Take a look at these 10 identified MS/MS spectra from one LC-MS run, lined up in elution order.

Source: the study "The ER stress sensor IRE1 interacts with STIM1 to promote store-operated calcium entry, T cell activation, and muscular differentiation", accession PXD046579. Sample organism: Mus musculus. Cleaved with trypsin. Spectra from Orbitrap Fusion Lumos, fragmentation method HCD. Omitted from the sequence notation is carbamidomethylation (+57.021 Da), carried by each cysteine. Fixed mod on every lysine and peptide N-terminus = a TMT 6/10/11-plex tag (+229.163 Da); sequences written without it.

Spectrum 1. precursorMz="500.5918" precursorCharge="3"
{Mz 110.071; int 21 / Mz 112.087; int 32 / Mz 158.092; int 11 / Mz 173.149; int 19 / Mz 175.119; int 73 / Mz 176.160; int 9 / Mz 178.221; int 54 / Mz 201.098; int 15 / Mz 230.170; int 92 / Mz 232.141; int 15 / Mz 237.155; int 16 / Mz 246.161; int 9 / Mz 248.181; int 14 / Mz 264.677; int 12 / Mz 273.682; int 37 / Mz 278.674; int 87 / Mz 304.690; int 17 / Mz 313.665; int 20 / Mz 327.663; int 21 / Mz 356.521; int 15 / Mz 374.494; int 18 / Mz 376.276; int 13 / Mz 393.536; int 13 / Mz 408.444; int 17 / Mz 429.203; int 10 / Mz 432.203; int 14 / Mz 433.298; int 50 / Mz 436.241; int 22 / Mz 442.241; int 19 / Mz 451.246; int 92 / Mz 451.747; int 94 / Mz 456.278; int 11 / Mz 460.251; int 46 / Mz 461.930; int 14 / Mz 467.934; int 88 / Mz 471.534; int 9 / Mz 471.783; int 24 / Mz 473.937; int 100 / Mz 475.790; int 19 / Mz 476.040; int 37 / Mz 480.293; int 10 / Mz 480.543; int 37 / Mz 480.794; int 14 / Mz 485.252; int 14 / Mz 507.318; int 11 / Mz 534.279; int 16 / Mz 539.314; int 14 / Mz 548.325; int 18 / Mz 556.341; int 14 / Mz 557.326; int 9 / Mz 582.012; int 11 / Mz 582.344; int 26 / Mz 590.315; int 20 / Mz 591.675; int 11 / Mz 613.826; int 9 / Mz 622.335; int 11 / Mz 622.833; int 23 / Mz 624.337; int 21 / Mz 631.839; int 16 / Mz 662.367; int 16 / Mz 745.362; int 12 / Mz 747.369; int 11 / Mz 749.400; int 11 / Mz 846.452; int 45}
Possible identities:
* SRT(ph)PSNDGK, probability 98%
Explained intensity: 31%
What each peak is: 376.276: y(1), 433.298: y(2), 548.325: y(3), 662.367: y(4), 749.400: y(5), 846.452: y(6), 237.155: b(2)++, 327.663: b(3)++, 456.278: b(2)-NH3, 556.341: b(3)-H3PO4, 278.674: b(3)-H3PO4++, 485.252: b(7)-H3PO4++, 467.934: precursor-H3PO4+++, 112.087: imm(R-NH3), 230.170: cleaved tag

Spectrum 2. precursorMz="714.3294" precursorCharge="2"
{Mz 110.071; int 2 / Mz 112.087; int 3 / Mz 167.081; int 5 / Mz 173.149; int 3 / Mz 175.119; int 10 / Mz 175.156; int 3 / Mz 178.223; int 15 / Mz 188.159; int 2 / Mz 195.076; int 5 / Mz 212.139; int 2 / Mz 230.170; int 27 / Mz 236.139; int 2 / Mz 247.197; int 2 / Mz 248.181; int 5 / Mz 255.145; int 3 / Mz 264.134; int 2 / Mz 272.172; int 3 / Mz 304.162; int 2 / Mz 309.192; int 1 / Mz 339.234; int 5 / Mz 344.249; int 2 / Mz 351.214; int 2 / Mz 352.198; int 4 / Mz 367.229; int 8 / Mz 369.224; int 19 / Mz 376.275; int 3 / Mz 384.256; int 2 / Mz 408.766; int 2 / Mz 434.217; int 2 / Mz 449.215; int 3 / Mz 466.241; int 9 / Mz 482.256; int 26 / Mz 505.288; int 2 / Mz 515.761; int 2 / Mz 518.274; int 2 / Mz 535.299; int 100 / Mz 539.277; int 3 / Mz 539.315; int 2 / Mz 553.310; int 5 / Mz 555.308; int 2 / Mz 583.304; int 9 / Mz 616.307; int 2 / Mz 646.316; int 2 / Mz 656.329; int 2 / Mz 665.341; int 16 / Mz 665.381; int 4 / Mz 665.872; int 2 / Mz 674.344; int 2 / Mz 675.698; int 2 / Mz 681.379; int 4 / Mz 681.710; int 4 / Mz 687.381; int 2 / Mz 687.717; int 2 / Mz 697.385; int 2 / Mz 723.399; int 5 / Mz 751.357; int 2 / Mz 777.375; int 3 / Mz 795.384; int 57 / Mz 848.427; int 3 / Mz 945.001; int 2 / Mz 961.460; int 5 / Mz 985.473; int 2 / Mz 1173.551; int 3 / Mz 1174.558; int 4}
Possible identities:
* HDTPDPS(ph)PPR, probability 99%
Explained intensity: 70%
What each peak is: 175.119: y(1), 272.172: y(2), 369.224: y(3), 367.229: b(1), 482.256: b(2), 583.304: b(3), 795.384: b(5), 255.145: y(2)-NH3, 351.214: y(3)-H2O, 352.198: y(3)-NH3, 535.299: y(5)-H3PO4, 848.427: y(8)-H3PO4, 777.375: b(5)-H2O, 961.460: b(7)-H3PO4, 339.234: a(1), 555.308: a(3), 665.341: precursor-H3PO4++, 110.071: imm(H), 112.087: imm(R-NH3), 230.170: cleaved tag

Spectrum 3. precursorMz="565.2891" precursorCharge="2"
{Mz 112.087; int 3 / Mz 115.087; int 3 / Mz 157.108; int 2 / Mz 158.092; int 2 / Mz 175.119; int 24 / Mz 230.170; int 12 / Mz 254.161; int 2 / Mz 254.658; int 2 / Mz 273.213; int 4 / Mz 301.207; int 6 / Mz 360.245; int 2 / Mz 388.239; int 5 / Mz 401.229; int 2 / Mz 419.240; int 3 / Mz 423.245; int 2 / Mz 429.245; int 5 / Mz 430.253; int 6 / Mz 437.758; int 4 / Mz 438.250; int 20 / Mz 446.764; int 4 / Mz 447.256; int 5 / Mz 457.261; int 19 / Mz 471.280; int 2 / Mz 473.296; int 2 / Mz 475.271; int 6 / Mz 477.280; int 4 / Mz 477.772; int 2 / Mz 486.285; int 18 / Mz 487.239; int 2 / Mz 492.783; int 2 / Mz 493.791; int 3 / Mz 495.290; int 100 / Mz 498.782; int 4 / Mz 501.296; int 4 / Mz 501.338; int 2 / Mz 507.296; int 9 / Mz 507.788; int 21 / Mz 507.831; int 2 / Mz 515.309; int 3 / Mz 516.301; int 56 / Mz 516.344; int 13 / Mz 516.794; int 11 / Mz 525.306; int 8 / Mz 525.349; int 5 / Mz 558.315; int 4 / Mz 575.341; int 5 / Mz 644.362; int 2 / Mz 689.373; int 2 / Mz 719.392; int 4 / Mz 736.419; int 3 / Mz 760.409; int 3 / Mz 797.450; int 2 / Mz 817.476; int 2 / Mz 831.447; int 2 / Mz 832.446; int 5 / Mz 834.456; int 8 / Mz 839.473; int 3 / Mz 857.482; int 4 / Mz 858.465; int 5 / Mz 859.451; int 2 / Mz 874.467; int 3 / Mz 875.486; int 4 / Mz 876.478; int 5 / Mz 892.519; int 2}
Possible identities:
* ASS(ph)PFRR, probability 98%
Explained intensity: 32%
What each peak is: 175.119: y(1), 575.341: y(4), 301.207: b(1), 388.239: b(2), 157.108: y(1)-H2O, 158.092: y(1)-NH3, 558.315: y(4)-NH3, 644.362: y(5)-H3PO4, 457.261: b(3)-H3PO4, 857.482: b(6)-H3PO4, 429.245: b(6)-H3PO4++, 273.213: a(1), 360.245: a(2), 516.301: precursor-H3PO4++, 401.229: internal PFR, 112.087: imm(R-NH3), 230.170: cleaved tag

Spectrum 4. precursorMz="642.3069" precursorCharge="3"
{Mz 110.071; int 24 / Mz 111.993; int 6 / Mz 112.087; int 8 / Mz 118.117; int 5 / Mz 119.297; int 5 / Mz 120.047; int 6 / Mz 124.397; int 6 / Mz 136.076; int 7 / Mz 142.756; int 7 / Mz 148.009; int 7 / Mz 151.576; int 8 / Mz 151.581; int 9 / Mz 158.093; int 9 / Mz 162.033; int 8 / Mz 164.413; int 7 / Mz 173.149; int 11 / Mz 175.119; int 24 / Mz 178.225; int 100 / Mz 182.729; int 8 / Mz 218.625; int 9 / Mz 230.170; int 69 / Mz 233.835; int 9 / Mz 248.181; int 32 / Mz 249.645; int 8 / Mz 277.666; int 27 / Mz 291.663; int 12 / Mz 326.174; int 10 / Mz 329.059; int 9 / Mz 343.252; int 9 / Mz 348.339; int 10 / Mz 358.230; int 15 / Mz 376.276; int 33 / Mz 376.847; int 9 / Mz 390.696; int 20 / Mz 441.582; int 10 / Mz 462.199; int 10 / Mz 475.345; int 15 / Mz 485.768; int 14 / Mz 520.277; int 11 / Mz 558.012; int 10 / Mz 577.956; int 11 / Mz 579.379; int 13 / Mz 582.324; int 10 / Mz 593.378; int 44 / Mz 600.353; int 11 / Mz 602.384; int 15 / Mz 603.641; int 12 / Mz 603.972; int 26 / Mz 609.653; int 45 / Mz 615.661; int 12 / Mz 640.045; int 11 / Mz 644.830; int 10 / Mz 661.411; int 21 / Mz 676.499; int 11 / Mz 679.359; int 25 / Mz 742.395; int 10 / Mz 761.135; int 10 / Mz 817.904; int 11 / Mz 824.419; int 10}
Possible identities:
* QSHS(ph)ESSPDGEVK, probability 95%
Explained intensity: 29%
What each peak is: 376.276: y(1), 475.345: y(2), 661.411: y(4), 358.230: b(1), 582.324: b(3), 291.663: b(3)++, 326.174: b(4)-H3PO4++, 390.696: b(5)-H3PO4++, 609.653: precursor-H3PO4+++, 110.071: imm(H), 230.170: cleaved tag

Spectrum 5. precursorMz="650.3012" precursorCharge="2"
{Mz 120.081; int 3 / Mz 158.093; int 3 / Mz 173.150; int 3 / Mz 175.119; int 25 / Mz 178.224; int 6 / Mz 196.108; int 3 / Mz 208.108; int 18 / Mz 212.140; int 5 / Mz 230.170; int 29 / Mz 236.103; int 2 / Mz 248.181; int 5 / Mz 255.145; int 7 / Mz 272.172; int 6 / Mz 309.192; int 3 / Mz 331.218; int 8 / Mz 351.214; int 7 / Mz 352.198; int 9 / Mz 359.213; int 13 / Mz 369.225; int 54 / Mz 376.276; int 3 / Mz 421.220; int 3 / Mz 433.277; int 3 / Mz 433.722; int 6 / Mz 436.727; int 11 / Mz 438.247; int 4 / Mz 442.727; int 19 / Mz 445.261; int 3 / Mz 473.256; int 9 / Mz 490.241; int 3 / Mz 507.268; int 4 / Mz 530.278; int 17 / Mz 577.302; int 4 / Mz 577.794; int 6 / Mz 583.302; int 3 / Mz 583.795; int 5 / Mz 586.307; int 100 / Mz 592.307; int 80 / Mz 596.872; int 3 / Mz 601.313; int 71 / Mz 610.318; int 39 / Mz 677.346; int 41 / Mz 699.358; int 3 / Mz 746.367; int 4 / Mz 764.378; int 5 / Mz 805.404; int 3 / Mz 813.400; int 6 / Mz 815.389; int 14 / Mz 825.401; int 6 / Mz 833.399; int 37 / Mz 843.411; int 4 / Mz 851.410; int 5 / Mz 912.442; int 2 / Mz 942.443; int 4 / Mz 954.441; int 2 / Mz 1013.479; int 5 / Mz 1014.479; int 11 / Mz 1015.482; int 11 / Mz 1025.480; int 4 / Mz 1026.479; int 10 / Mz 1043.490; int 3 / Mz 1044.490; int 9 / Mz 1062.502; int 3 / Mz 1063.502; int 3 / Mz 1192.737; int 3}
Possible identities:
* ENGFSS(ph)PPR, probability 99%
Explained intensity: 45%
What each peak is: 175.119: y(1), 272.172: y(2), 369.225: y(3), 359.213: b(1), 473.256: b(2), 530.278: b(3), 677.346: b(4), 764.378: b(5), 158.093: y(1)-NH3, 255.145: y(2)-NH3, 351.214: y(3)-H2O, 352.198: y(3)-NH3, 438.247: y(4)-H3PO4, 843.411: y(8)-H3PO4, 746.367: b(5)-H2O, 833.399: b(6)-H3PO4, 331.218: a(1), 445.261: a(2), 601.313: precursor-H3PO4++, 120.081: imm(F), 230.170: cleaved tag

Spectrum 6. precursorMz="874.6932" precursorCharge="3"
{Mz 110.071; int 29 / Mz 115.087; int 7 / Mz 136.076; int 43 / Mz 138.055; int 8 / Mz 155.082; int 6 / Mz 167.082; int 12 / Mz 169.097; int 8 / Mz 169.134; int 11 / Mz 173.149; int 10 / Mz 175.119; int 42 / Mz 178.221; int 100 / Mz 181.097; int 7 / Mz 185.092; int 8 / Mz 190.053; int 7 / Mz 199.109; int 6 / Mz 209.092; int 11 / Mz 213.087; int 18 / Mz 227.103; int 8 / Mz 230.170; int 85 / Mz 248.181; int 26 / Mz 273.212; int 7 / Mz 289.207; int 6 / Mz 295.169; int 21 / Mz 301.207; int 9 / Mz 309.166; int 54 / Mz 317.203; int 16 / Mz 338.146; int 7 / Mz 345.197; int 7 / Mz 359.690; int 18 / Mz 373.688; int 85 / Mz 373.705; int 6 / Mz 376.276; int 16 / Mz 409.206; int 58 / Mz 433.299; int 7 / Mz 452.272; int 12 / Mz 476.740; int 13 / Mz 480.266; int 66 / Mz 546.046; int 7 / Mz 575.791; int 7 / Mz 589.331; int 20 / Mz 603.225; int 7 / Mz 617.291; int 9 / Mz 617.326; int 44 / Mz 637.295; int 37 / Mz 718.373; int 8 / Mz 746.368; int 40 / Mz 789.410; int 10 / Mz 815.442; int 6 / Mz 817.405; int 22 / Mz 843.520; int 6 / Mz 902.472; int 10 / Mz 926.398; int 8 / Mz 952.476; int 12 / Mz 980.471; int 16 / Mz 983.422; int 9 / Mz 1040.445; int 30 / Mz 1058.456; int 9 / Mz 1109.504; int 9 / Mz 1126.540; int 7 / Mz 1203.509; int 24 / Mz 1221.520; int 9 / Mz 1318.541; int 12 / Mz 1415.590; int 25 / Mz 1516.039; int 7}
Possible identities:
* SYHEAYEPDYGGGYS(ph)PSYDR, probability 99%
Explained intensity: 70%
What each peak is: 175.119: y(1), 637.295: y(5), 317.203: b(1), 480.266: b(2), 617.326: b(3), 309.166: b(3)++, 746.368: b(4), 373.688: b(4)++, 817.405: b(5), 409.206: b(5)++, 980.471: b(6), 1109.504: b(7), 926.398: y(8)-H3PO4, 983.422: y(9)-H3PO4, 1040.445: y(10)-H3PO4, 1203.509: y(11)-H3PO4, 1318.541: y(12)-H3PO4, 1415.590: y(13)-H3PO4, 289.207: a(1), 452.272: a(2), 589.331: a(3), 718.373: a(4), 789.410: a(5), 952.476: a(6), 167.082: internal PS-H2O, 185.092: internal PS, 199.109: internal EP-CO, 209.092: internal EP-H2O, 213.087: internal PD, 227.103: internal EP, 338.146: internal HEA, 110.071: imm(H), 136.076: imm(Y), 230.170: cleaved tag

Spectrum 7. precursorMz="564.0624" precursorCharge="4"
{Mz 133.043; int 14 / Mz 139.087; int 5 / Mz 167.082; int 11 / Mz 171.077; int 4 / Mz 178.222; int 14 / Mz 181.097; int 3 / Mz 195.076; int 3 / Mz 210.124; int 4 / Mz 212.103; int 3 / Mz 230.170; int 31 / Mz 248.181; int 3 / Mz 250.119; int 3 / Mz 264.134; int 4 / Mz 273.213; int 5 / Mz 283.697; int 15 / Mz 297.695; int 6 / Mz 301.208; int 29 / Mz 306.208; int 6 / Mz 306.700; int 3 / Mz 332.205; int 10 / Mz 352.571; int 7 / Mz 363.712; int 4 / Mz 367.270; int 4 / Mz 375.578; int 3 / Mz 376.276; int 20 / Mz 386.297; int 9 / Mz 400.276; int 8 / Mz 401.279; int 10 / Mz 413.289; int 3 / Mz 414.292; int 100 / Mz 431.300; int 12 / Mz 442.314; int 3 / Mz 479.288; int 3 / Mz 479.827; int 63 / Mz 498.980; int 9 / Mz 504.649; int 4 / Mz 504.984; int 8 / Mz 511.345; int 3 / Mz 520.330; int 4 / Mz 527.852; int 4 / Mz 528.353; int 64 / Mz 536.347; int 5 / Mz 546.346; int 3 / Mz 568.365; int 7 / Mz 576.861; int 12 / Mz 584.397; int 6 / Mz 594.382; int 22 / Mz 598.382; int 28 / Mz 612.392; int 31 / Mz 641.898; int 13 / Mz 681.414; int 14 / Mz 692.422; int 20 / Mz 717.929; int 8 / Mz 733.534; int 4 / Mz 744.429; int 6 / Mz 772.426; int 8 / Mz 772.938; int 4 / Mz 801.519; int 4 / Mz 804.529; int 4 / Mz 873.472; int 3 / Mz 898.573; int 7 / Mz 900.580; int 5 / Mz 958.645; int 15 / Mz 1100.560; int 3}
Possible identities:
* ALPTCTSAS(ph)PPQKK, probability 95%
* ALPTCTS(ph)ASPPQKK, probability 5%
Positional isomers that this scan does not fully resolve.
Explained intensity: 69%
What each peak is, taking the likeliest candidate: 376.276: y(1), 733.534: y(2), 367.270: y(2)++, 431.300: y(3)++, 958.645: y(4), 479.827: y(4)++, 528.353: y(5)++, 352.571: y(5)+++, 301.208: b(1), 414.292: b(2), 511.345: b(3), 612.392: b(4), 772.426: b(5), 873.472: b(6), 598.382: y(7)-H3PO4++, 641.898: y(8)-H3PO4++, 692.422: y(9)-H3PO4++, 594.382: b(4)-H2O, 1100.560: b(9)-H3PO4, 273.213: a(1), 386.297: a(2), 584.397: a(4), 744.429: a(5), 133.043: imm(C(cam)), 230.170: cleaved tag

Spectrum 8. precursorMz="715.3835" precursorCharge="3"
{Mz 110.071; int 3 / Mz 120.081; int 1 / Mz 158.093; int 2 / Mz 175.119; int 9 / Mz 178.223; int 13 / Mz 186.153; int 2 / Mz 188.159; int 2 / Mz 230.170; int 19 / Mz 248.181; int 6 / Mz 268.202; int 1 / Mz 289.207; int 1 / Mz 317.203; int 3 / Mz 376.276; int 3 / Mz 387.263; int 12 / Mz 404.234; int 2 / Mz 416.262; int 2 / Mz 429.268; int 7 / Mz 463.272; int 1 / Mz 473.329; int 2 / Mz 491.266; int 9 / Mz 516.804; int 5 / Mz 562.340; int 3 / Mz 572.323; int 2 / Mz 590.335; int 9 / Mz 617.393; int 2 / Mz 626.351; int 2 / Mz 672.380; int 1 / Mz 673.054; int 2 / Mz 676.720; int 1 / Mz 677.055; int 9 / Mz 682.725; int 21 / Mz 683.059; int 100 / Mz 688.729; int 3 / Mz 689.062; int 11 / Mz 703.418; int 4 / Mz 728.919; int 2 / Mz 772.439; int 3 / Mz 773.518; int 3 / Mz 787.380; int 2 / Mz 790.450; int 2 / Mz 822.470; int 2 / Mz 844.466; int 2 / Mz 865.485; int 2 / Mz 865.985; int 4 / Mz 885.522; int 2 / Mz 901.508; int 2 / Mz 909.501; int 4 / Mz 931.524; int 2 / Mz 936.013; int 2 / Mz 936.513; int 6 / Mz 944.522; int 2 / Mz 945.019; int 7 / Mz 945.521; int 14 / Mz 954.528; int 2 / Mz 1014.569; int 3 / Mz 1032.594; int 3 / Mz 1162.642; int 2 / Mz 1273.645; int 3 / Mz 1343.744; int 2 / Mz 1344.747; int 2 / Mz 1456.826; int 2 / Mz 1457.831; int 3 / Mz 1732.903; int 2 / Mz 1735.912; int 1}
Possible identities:
* SSSVLS(ph)LEGSDKGLAR, probability 98%
Explained intensity: 39%
What each peak is: 175.119: y(1), 416.262: y(4), 773.518: y(5), 387.263: y(5)++, 1032.594: y(8), 516.804: y(8)++, 317.203: b(1), 404.234: b(2), 491.266: b(3), 590.335: b(4), 703.418: b(5), 158.093: y(1)-NH3, 1343.744: y(11)-H3PO4, 672.380: y(11)-H3PO4++, 1456.826: y(12)-H3PO4, 728.919: y(12)-H3PO4++, 865.485: y(15)-H3PO4++, 572.323: b(4)-H2O, 772.439: b(6)-H3PO4, 885.522: b(7)-H3PO4, 1014.569: b(8)-H3PO4, 1273.645: b(11)-H3PO4, 844.466: b(13)-H3PO4++, 289.207: a(1), 463.272: a(3), 562.340: a(4), 682.725: precursor-H3PO4+++, 230.170: cleaved tag, 865.985: y(15)-H3PO4++ isotope, 1344.747: y(11)-H3PO4 isotope, 1457.831: y(12)-H3PO4 isotope

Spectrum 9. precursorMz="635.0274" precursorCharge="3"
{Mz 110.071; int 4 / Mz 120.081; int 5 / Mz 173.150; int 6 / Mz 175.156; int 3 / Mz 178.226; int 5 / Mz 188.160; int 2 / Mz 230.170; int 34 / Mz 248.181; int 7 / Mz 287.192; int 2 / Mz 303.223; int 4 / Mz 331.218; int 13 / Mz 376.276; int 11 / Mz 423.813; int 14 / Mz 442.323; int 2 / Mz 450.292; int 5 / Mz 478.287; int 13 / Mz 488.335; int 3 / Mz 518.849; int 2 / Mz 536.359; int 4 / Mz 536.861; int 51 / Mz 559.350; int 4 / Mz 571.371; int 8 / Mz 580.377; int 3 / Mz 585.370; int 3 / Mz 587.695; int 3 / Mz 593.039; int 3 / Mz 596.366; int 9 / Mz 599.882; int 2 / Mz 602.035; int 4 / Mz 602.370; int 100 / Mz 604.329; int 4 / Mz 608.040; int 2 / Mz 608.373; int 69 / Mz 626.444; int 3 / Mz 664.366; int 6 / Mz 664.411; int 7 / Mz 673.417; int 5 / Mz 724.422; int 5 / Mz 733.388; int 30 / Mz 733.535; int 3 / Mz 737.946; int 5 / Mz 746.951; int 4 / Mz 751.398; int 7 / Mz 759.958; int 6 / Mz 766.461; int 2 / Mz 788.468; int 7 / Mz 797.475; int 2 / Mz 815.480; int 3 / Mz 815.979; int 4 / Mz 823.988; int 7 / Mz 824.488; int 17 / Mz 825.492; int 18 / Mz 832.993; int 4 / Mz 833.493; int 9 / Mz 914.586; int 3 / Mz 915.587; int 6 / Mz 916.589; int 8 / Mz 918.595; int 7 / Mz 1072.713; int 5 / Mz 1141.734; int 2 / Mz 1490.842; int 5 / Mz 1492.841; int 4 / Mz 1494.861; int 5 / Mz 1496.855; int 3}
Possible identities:
* TFWS(ph)PELKK, probability 99%
Explained intensity: 53%
What each peak is: 376.276: y(1), 733.535: y(2), 423.813: y(3)++, 488.335: y(4)++, 1072.713: y(5), 536.861: y(5)++, 331.218: b(1), 478.287: b(2), 664.366: b(3), 1141.734: y(6)-H3PO4, 571.371: y(6)-H3PO4++, 664.411: y(7)-H3PO4++, 737.946: y(8)-H3PO4++, 733.388: b(4)-H3PO4, 303.223: a(1), 450.292: a(2), 602.370: precursor-H3PO4+++, 120.081: imm(F), 230.170: cleaved tag

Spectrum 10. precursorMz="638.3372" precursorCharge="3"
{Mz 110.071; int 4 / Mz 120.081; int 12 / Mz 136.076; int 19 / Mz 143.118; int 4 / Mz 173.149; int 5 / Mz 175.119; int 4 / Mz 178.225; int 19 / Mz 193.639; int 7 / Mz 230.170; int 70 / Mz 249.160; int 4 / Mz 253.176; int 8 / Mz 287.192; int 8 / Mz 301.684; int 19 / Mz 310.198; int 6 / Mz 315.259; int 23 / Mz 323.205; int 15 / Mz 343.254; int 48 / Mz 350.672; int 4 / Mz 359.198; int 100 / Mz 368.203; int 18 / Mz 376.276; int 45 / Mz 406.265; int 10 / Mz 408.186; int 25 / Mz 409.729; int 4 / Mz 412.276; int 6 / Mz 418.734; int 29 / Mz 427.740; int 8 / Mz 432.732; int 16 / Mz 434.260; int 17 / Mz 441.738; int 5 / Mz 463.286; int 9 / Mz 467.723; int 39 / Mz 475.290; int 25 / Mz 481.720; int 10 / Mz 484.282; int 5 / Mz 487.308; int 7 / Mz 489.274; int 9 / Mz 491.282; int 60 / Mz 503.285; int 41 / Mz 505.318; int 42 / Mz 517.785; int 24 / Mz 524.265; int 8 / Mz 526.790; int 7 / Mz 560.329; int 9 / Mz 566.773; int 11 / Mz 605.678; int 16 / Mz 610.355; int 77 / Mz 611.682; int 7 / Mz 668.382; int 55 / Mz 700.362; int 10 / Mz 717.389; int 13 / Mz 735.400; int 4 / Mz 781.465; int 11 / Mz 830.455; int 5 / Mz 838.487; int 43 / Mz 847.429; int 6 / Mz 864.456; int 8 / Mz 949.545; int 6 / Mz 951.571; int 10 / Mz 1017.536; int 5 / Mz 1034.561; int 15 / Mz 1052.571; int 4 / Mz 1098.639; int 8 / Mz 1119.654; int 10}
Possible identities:
* RFS(ph)DFLGLYEK, probability 99%
Explained intensity: 51%
What each peak is: 376.276: y(1), 505.318: y(2), 668.382: y(3), 781.465: y(4), 838.487: y(5), 951.571: y(6), 1098.639: y(7), 193.639: b(1)++, 350.672: b(3)++, 408.186: b(4)++, 481.720: b(5)++, 566.773: b(7)++, 487.308: y(2)-H2O, 301.684: b(3)-H3PO4++, 717.389: b(4)-H3PO4, 359.198: b(4)-H3PO4++, 864.456: b(5)-H3PO4, 432.732: b(5)-H3PO4++, 489.274: b(6)-H3PO4++, 1034.561: b(7)-H3PO4, 517.785: b(7)-H3PO4++, 605.678: precursor-H3PO4+++, 120.081: imm(F), 136.076: imm(Y), 230.170: cleaved tag